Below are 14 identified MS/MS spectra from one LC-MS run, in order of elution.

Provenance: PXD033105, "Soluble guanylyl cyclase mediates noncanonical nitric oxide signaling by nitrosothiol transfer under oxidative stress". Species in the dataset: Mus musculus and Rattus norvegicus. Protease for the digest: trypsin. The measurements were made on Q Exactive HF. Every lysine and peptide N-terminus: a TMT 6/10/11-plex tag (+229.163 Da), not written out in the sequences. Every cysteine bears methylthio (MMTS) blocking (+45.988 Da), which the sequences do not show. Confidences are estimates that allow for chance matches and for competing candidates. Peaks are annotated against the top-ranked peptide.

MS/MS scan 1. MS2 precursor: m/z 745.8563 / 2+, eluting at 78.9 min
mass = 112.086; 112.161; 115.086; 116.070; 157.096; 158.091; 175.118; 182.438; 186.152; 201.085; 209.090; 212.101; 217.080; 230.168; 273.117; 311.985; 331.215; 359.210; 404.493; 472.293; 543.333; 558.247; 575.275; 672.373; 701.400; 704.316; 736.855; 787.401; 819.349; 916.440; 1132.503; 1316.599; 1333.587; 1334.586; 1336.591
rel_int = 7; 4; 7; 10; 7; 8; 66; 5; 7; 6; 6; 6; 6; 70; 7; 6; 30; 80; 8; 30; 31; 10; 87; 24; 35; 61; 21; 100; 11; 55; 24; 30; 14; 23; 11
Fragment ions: y(1) +R (175.118); y(5) (575.275); y(6) +E (704.316); y(7) +D (819.349); y(10) +LAE (1132.503); b(1) +E (359.210); b(2) +L (472.293); b(3) +A (543.333); b(4) +E (672.373); b(5) +D (787.401); b(6) +E (916.440); b(10) (1316.599); y(1)-17 (158.091); y(2)-17 (273.117); y(5)-17 (558.247); a(1) (331.215); prec-18^2 (736.855); internal AE (201.085); internal TD (217.080); Imm-R-17 (112.086); whole tag (230.168)
Candidate sequences:
- ELAEDEPSTDR (confident)
Calculated monoisotopic mass: 1489.7099 Da; Precursor error: -8.0 ppm; Intensity explained: 84%; Bonds covered: 7 of 10; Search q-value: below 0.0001

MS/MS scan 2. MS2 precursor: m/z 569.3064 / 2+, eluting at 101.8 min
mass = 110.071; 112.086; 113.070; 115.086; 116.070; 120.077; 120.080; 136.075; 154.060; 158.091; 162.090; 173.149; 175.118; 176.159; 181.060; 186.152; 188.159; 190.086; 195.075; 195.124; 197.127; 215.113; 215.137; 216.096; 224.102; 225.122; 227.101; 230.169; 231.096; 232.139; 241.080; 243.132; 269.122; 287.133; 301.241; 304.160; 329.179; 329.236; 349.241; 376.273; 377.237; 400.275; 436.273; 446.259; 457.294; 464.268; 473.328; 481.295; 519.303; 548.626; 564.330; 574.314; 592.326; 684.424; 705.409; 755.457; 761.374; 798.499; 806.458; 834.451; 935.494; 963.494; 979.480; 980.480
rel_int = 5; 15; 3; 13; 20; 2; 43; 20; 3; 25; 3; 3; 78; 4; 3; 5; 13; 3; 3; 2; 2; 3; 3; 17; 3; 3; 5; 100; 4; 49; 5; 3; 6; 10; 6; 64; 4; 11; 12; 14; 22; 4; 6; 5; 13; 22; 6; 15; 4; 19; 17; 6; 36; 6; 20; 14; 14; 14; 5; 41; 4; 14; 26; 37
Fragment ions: y(1) +R (175.118); y(2) +E (304.160); y(6) (761.374); b(1) +F (377.237); b(2) +S (464.268); b(3) +Q (592.326); b(4) +L (705.409); b(5) +E (834.451); b(6) +E (963.494); y(1)-17 (158.091); y(2)-17 (287.133); b(2)-18 (446.259); b(3)-18 (574.314); a(1) (349.241); a(2) (436.273); a(3) (564.330); a(5) (806.458); a(6) (935.494); internal LE-28 (215.137); internal SQ (216.096); internal LE-18 (225.122); internal LE (243.132); internal SQL (329.179); Imm-R-17 (112.086); Imm-F (120.080); whole tag (230.169)
Candidate sequences:
- FSQLEER (confident)
Calculated monoisotopic mass: 1136.6029 Da; Precursor error: -4.1 ppm; Intensity explained: 61%; Bonds covered: 6 of 6; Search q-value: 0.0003

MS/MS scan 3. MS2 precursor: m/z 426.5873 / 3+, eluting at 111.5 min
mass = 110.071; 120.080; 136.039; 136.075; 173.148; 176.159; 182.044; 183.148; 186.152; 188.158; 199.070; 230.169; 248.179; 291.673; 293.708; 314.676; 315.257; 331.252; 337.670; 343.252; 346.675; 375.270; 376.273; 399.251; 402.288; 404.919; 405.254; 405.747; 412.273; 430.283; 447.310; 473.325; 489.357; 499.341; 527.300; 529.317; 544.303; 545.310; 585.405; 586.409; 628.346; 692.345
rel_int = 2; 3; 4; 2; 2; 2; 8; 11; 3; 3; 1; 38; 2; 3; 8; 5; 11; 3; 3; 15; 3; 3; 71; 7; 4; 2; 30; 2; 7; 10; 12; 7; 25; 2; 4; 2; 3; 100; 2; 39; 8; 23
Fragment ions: y(1) +K (376.273); y(2) +L (489.357); y(3) +P (586.409); y(3)^2 (293.708); b(1) +L (343.252); b(2) +S (430.283); b(3) +D (545.310); b(4) +M(ox) (692.345); b(2)-18 (412.273); b(3)-18 (527.300); b(4)-64 (628.346); a(1) (315.257); a(2) (402.288); prec-64^3 (405.254); whole tag (230.169)
Candidate sequences:
- LSDM(ox)PLK (confident)
Calculated monoisotopic mass: 1276.7467 Da; Precursor error: -5.1 ppm; Intensity explained: 80%; Bonds covered: 6 of 6; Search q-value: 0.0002

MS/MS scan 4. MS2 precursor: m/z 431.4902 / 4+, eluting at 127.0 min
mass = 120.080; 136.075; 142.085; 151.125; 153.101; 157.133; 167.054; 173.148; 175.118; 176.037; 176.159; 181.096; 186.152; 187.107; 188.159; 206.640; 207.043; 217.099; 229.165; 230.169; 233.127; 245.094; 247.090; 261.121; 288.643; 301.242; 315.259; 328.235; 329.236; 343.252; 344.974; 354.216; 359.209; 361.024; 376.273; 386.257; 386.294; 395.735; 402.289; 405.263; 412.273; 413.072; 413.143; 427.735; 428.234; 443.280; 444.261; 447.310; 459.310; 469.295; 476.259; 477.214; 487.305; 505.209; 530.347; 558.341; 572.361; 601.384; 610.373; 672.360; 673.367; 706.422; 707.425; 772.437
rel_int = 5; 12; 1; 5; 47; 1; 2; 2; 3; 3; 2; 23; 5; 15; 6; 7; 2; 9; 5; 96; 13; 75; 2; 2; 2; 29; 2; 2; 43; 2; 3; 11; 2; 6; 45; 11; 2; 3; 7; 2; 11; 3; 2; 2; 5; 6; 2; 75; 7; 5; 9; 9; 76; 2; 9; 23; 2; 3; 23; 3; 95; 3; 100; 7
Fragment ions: y(1) +K (376.273); y(2) +A (447.310); y(3) +Y (610.373); y(4) +P (707.425); y(4)^2 (354.216); y(5)^2 +M(ox) (427.735); y(6)^2 +P (476.259); b(1) +V (329.236); b(3) +TG (487.305); b(4) +A (558.341); b(5) +D (673.367); b(6) +V (772.437); y(5)-64^2 (395.735); y(6)-64^2 (444.261); b(2)-18 (412.273); b(3)-18 (469.295); a(1) (301.242); a(2) (402.289); a(3) (459.310); a(4) (530.347); internal PM(ox)-28 (217.099); internal PY-28 (233.127); internal PM(ox) (245.094); internal PY (261.121); internal PM(ox)PY (505.209); Imm-Y (136.075); whole tag (230.169)
Candidate sequences:
- VTGADVPM(ox)PYAK (confident)
Calculated monoisotopic mass: 1721.9428 Da; Precursor error: -6.4 ppm; Intensity explained: 79%; Bonds covered: 10 of 11; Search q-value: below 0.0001

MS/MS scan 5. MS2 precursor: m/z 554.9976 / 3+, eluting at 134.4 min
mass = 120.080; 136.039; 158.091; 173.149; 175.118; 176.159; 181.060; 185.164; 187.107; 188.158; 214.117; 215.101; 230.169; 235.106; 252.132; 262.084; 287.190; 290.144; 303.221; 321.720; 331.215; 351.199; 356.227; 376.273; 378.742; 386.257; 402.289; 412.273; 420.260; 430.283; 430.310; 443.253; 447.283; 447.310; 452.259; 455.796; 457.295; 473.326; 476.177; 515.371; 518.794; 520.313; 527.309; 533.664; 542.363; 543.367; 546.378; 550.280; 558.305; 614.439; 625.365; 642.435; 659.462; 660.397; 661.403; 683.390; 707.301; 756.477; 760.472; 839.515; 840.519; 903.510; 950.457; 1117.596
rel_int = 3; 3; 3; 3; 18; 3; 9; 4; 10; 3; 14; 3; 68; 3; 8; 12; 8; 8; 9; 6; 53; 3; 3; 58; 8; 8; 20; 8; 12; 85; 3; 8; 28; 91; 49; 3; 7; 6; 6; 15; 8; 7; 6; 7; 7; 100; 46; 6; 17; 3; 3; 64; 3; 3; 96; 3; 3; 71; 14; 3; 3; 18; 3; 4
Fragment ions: y(1) +K (376.273); y(2) +A (447.310); y(3) +V (546.378); y(4) +D (661.403); y(5) +V (760.472); b(1) +T (331.215); b(2) +V (430.283); b(3) +I (543.367); b(4) +V (642.435); b(5) +N (756.477); b(6) +M(ox) (903.510); b(8) +VD (1117.596); b(2)-18 (412.273); b(6)-64 (839.515); a(1) (303.221); a(2) (402.289); a(3) (515.371); a(4) (614.439); prec-64^3 (533.664); internal VD-28 (187.107); internal VN (214.117); internal VD (215.101); internal NM(ox) (262.084); internal NM(ox)VD (476.177); whole tag (230.169); b(6)-64 M+1 (840.519)
Candidate sequences:
- TVIVNM(ox)VDVAK (confident)
Calculated monoisotopic mass: 1661.9792 Da; Precursor error: -4.9 ppm; Intensity explained: 75%; Bonds covered: 10 of 10; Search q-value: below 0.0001

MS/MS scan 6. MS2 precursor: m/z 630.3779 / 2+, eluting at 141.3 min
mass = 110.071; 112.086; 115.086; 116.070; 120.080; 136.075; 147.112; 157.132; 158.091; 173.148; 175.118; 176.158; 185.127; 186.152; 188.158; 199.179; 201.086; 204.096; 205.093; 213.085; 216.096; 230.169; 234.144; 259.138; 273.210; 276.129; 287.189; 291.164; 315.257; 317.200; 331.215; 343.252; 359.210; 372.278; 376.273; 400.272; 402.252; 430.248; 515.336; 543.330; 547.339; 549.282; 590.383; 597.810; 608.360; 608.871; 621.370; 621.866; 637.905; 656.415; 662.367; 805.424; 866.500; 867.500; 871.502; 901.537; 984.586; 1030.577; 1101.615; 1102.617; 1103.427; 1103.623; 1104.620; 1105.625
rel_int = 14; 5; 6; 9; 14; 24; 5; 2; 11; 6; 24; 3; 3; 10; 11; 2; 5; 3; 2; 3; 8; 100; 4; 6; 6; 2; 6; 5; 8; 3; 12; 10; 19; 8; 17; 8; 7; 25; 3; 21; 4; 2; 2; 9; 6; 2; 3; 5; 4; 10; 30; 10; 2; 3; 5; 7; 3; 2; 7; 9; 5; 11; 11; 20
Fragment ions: y(1) +R (175.118); y(8) (901.537); b(1) +E (359.210); b(2) +A (430.248); b(3) +L (543.330); b(4) +I (656.415); b(6) +SQ (871.502); b(7) +L (984.586); y(1)-17 (158.091); y(2)-17 (259.138); a(1) (331.215); a(2) (402.252); a(3) (515.336); prec-18^2 (621.370); prec-17^2 (621.866); Imm-R-17 (112.086); whole tag (230.169)
Candidate sequences:
- EALISQLTR (confident)
Calculated monoisotopic mass: 1258.7448 Da; Precursor error: -2.8 ppm; Intensity explained: 44%; Bonds covered: 7 of 8; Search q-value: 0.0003

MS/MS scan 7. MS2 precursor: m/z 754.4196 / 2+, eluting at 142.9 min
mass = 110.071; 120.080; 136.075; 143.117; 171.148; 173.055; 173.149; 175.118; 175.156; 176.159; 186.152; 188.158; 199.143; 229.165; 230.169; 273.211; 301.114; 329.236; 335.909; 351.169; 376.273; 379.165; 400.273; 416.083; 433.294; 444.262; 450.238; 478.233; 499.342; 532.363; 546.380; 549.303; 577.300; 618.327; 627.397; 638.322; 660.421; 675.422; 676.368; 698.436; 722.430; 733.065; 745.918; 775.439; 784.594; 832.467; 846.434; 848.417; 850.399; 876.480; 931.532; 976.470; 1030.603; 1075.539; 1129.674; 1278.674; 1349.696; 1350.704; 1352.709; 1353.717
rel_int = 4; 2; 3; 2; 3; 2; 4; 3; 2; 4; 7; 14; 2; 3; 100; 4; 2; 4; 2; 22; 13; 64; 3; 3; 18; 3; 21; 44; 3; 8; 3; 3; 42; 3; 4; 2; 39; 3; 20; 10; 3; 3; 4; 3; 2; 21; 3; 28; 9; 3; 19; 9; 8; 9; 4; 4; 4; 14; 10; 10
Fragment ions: y(1) +K (376.273); y(2) +G (433.294); y(3) +V (532.363); y(5) +GA (660.421); y(6) +D (775.439); y(7) +G (832.467); y(8) +V (931.532); y(9) +V (1030.603); y(10) +V (1129.674); b(1) +C (379.165); b(2) +V (478.233); b(3) +V (577.300); b(4) +V (676.368); b(6) +GD (848.417); b(8) +GA (976.470); b(9) +V (1075.539); a(1) (351.169); a(2) (450.238); a(3) (549.303); internal VV-28 (171.148); internal GD (173.055); internal VV (199.143); internal GDGA (301.114); whole tag (230.169)
Candidate sequences:
- CVVVGDGAVGK (confident)
Calculated monoisotopic mass: 1506.8304 Da; Precursor error: -3.8 ppm; Intensity explained: 76%; Bonds covered: 9 of 10; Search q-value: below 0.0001

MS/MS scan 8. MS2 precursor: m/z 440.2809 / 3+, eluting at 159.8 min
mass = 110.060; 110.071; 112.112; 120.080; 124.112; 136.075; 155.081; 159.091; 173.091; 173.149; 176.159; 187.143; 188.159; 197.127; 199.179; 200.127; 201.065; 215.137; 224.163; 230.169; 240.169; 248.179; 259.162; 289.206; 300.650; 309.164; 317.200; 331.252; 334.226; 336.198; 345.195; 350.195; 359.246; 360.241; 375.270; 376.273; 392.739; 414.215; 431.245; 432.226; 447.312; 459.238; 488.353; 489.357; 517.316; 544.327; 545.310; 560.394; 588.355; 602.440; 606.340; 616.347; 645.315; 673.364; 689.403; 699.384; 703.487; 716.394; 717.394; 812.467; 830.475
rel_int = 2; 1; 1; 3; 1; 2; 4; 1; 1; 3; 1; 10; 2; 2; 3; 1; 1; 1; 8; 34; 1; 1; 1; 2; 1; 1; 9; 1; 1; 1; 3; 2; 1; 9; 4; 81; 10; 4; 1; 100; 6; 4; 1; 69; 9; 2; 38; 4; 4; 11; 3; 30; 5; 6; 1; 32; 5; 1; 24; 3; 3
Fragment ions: y(1) +K (376.273); y(2) +L (489.357); y(3) +L (602.440); y(4) +T (703.487); b(1) +S (317.200); b(2) +D (432.226); b(3) +I (545.310); b(4) +A (616.347); b(5) +T (717.394); b(6) +L (830.475); y(1)-17 (359.246); b(2)-18 (414.215); b(5)-18 (699.384); b(6)-18 (812.467); a(1) (289.206); a(3) (517.316); a(4) (588.355); a(5) (689.403); internal AT-18 (155.081); internal AT (173.091); internal TL-28 (187.143); internal TL-18 (197.127); internal TL (215.137); whole tag (230.169)
Candidate sequences:
- SDIATLLK (confident)
Calculated monoisotopic mass: 1317.8273 Da; Precursor error: -4.9 ppm; Intensity explained: 82%; Bonds covered: 7 of 7; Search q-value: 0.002

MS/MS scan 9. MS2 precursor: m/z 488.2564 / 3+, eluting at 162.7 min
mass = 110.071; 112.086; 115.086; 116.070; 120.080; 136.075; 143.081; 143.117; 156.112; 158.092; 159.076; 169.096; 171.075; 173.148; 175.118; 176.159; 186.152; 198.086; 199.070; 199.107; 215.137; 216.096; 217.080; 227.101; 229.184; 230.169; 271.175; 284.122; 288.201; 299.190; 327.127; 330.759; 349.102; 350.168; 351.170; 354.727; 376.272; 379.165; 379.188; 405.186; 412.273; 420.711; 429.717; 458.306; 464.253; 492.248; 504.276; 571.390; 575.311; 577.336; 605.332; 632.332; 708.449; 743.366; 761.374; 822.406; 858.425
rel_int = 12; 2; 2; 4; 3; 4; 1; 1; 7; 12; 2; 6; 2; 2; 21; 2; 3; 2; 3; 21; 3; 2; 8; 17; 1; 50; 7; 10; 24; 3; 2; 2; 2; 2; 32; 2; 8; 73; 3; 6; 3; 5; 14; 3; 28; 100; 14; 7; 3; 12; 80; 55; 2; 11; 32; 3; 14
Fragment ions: y(1) +R (175.118); y(2) +L (288.201); y(4) +SE (504.276); y(5) +A (575.311); y(6) +G (632.332); y(7) +E (761.374); y(8) +P (858.425); y(8)^2 (429.717); b(1) +C (379.165); b(2) +L (492.248); b(3) +L (605.332); y(1)-17 (158.092); y(2)-17 (271.175); y(7)-18 (743.366); y(8)-18^2 (420.711); a(1) (351.170); a(2) (464.253); a(3) (577.336); internal AS (159.076); internal GAS-18 (198.086); internal SE-18 (199.070); internal PE-28 (199.107); internal GAS (216.096); internal SE (217.080); internal PE (227.101); internal PEG (284.122); Imm-R-17 (112.086); whole tag (230.169)
Candidate sequences:
- CLLPEGASELR (confident)
Calculated monoisotopic mass: 1461.7523 Da; Precursor error: -3.3 ppm; Intensity explained: 87%; Bonds covered: 9 of 10; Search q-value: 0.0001

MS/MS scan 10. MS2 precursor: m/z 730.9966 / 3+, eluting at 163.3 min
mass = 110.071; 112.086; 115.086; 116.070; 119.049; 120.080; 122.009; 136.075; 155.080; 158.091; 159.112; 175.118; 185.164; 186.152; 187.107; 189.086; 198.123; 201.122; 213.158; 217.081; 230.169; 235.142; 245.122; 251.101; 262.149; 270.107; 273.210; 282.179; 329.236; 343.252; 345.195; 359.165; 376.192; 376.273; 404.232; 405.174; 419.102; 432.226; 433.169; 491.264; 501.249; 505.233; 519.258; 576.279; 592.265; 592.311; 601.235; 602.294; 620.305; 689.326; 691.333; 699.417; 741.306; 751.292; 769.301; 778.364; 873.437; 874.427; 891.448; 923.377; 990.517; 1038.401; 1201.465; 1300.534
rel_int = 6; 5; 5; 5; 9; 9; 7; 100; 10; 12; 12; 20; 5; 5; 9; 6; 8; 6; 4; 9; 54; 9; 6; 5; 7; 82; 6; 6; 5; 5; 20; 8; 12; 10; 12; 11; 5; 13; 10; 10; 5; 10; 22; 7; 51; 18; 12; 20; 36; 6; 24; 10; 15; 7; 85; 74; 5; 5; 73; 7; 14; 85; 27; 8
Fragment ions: y(1) +R (175.118); y(2) +S (262.149); y(3) +N (376.192); y(4) +E (505.233); y(5) +S (592.265); y(6) +V (691.333); y(7) +S (778.364); y(8) +L (891.448); y(9) +V (990.517); b(1) +D (345.195); b(2) +S (432.226); b(3) +S (519.258); b(4) +T (620.305); b(5) +C (769.301); b(7) +PG (923.377); b(8) +D (1038.401); b(9) +Y (1201.465); b(10) +V (1300.534); y(1)-17 (158.091); y(2)-17 (245.122); y(3)-17 (359.165); y(8)-18 (873.437); y(8)-17 (874.427); b(3)-18 (501.249); b(4)-18 (602.294); b(5)-18 (751.292); a(2) (404.232); a(3) (491.264); a(4) (592.311); a(5) (741.306); internal PG (155.080); internal SV-28 (159.112); internal VL-28 (185.164); internal SV (187.107); internal ST (189.086); internal LS (201.122); internal VL (213.158); internal SE (217.081); internal PGD (270.107); internal CPGD (419.102); internal PGDY (433.169); Imm-R-17 (112.086); Imm-Y (136.075); whole tag (230.169)
Candidate sequences:
- DSSTCPGDYVLSVSENSR (confident)
Calculated monoisotopic mass: 2189.9772 Da; Precursor error: -4.2 ppm; Intensity explained: 88%; Bonds covered: 16 of 17; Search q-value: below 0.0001

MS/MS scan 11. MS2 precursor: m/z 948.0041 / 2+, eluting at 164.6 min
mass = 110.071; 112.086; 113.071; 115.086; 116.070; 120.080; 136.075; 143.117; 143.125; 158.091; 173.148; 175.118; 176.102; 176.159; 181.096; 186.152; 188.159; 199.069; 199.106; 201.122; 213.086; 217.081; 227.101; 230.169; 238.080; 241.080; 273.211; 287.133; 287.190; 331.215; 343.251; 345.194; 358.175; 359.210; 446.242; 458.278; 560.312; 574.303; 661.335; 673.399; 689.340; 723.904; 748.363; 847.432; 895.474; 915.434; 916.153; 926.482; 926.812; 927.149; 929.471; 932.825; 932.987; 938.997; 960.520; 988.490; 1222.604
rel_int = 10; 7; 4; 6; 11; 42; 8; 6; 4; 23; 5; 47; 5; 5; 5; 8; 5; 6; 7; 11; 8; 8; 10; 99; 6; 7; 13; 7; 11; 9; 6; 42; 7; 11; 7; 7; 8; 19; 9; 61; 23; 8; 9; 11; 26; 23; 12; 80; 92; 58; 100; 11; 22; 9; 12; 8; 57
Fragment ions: y(1) +R (175.118); y(5) (560.312); y(6) +I (673.399); b(1) +D (345.194); b(2) +T (446.242); b(3) +Q (574.303); b(4) +S (661.335); b(5) +S (748.363); b(6) +V (847.432); b(7) +L (960.520); b(9) +FD (1222.604); y(1)-17 (158.091); prec-18^2 (938.997); internal TGQ (287.133); Imm-R-17 (112.086); Imm-F (120.080); whole tag (230.169)
Candidate sequences:
- DTQSSVLFDITGQVR (confident)
Calculated monoisotopic mass: 1893.9999 Da; Precursor error: -3.3 ppm; Intensity explained: 41%; Bonds covered: 10 of 14; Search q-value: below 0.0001; From protein: Major vault protein (Mvp, Q62667); Position in protein: 68-82; Organism: Rattus norvegicus

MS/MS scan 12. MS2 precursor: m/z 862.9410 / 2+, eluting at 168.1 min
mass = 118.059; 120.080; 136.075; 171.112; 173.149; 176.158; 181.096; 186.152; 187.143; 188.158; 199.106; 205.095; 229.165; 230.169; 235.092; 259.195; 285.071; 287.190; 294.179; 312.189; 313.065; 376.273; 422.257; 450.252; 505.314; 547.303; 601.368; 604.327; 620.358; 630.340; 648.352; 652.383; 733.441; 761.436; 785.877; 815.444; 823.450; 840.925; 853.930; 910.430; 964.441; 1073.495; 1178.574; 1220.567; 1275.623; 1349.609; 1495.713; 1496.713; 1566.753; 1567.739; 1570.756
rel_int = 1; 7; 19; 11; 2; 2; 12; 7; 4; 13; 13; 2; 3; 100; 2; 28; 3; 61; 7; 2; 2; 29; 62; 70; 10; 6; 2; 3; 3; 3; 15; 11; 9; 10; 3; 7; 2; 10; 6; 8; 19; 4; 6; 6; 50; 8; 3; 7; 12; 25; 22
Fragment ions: y(1) +K (376.273); y(2) +E (505.314); y(3) +F (652.383); y(4) +Y (815.444); y(5) +C (964.441); y(7) +TI (1178.574); y(8) +P (1275.623); b(1) +G (287.190); b(2) +Y (450.252); b(3) +P (547.303); b(4) +T (648.352); b(5) +I (761.436); b(6) +C (910.430); b(7) +Y (1073.495); b(8) +F (1220.567); b(9) +E (1349.609); b(4)-18 (630.340); a(1) (259.195); a(2) (422.257); a(4) (620.358); a(5) (733.441); prec-18^2 (853.930); internal PT-28 (171.112); internal PT-18 (181.096); internal PT (199.106); internal CY-28 (285.071); internal PTI-18 (294.179); internal PTI (312.189); internal CY (313.065); Imm-F (120.080); Imm-Y (136.075); whole tag (230.169)
Candidate sequences:
- GYPTICYFEK (confident)
Calculated monoisotopic mass: 1723.8719 Da; Precursor error: -2.6 ppm; Intensity explained: 83%; Bonds covered: 9 of 9; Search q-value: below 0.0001

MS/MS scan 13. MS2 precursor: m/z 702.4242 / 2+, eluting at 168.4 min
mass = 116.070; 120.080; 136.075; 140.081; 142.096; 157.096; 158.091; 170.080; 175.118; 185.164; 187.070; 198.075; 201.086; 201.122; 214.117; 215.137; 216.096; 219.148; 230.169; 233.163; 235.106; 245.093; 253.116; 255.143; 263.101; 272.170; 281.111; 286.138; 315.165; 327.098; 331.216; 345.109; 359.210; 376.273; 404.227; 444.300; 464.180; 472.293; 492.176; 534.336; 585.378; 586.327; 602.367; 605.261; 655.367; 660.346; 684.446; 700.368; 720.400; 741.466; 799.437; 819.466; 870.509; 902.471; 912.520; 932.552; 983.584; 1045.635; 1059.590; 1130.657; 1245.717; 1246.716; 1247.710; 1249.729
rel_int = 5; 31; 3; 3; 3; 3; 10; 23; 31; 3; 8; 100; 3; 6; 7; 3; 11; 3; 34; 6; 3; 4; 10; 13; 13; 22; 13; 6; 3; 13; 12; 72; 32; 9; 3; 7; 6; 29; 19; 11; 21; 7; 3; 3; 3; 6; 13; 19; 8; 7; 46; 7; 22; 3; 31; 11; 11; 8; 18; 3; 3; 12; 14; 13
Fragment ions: y(1) +R (175.118); y(4) +IFV (534.336); y(6) +GE (720.400); y(7) +V (819.466); y(8) +I (932.552); y(9) +L (1045.635); b(1) +E (359.210); b(2) +L (472.293); b(3) +I (585.378); b(4) +V (684.446); b(5) +G (741.466); b(6) +E (870.509); b(7) +I (983.584); b(8) +F (1130.657); y(1)-17 (158.091); y(3)-17 (404.227); a(1) (331.216); a(2) (444.300); internal VGE (286.138); Imm-F (120.080); whole tag (230.169)
Candidate sequences:
- ELIVGEIFVR (confident)
Calculated monoisotopic mass: 1402.8387 Da; Precursor error: -3.4 ppm; Intensity explained: 36%; Bonds covered: 9 of 9; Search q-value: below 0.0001

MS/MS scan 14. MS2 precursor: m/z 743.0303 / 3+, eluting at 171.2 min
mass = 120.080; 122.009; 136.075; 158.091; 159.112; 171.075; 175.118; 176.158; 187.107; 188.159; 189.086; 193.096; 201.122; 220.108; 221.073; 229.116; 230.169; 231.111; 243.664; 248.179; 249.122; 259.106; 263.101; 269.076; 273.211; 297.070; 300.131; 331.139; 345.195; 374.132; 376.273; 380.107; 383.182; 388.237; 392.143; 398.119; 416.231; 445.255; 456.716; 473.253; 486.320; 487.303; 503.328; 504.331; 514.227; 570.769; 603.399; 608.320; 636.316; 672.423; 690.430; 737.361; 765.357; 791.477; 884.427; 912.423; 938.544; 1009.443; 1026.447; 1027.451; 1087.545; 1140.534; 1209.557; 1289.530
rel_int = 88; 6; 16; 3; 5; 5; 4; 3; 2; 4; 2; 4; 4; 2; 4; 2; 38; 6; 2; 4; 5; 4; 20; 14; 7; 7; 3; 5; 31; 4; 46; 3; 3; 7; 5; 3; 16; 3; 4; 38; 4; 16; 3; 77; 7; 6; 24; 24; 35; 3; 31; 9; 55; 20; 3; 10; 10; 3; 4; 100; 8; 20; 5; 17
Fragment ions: y(1) +K (376.273); y(2) +Q (504.331); y(3) +V (603.399); y(4) +S (690.430); y(5) +T (791.477); y(6) +F (938.544); y(7) +C (1087.545); b(1) +D (345.195); b(2) +A (416.231); b(3) +G (473.253); b(4) +Y (636.316); b(5) +E (765.357); b(6) +F (912.423); b(7) +D (1027.451); b(8) +I (1140.534); b(9) +C (1289.530); y(2)-18 (486.320); y(2)-17 (487.303); y(4)-18 (672.423); b(7)-18 (1009.443); a(2) (388.237); a(3) (445.255); a(4) (608.320); a(5) (737.361); a(6) (884.427); internal SV-28 (159.112); internal TS-18 (171.075); internal SV (187.107); internal TS (189.086); internal DI-28 (201.122); internal DI (229.116); internal FT-18 (231.111); internal FT (249.122); internal FD (263.101); internal CF-28 (269.076); internal CF (297.070); internal EFD-18 (374.132); internal CFT-18 (380.107); internal EFD (392.143); internal CFT (398.119); Imm-F (120.080); Imm-Y (136.075); whole tag (230.169)
Candidate sequences:
- DAGYEFDICFTSVQK (confident)
Calculated monoisotopic mass: 2226.0743 Da; Precursor error: -2.3 ppm; Intensity explained: 91%; Bonds covered: 14 of 14; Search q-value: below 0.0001